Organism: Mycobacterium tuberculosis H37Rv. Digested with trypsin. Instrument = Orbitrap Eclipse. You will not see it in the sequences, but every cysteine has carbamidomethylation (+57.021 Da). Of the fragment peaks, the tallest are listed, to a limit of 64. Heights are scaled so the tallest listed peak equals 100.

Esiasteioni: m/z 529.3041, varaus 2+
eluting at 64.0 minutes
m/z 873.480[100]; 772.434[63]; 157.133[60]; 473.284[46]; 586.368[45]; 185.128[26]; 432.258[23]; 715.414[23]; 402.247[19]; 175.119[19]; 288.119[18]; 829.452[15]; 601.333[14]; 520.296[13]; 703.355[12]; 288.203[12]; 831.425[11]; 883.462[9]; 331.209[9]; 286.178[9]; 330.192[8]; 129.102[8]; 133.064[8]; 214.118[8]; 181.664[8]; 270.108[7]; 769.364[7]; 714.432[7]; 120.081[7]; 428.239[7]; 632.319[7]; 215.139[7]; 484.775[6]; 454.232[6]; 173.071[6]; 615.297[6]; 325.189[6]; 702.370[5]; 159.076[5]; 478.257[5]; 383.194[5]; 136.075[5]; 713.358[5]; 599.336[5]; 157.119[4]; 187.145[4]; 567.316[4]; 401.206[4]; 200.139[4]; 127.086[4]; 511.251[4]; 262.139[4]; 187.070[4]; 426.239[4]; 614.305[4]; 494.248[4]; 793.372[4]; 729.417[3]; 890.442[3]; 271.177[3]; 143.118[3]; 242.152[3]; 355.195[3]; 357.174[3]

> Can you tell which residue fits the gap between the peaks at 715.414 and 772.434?
The interval measures 57.020 and matches glycine (G), residue mass 57.021.

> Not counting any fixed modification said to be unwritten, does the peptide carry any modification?
The answer is no.

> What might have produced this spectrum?
ALTGELAAGVR (very strong)

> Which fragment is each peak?
a2 157.133
internal TG 159.076
y1 175.119
b2 185.128
internal GE 187.070
internal LT-28 187.145
internal LT 215.139
internal TGE-18 270.108
b3 286.178
internal TGE 288.119
b4-18 325.189
y3 331.209
internal LTGE 401.206
y4 402.247
y9-18^2 428.239
b5-18 454.232
y5 473.284
parent-18^2 520.296
b6-18 567.316
y6 586.368
y7 715.414
y8 772.434
y9 873.480

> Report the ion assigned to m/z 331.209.
The peak at m/z 331.209 is y3: the last 3 residues (GVR), charge 1+.

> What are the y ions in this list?
y1, y3, y4, y5, y6, y7, y8 and y9.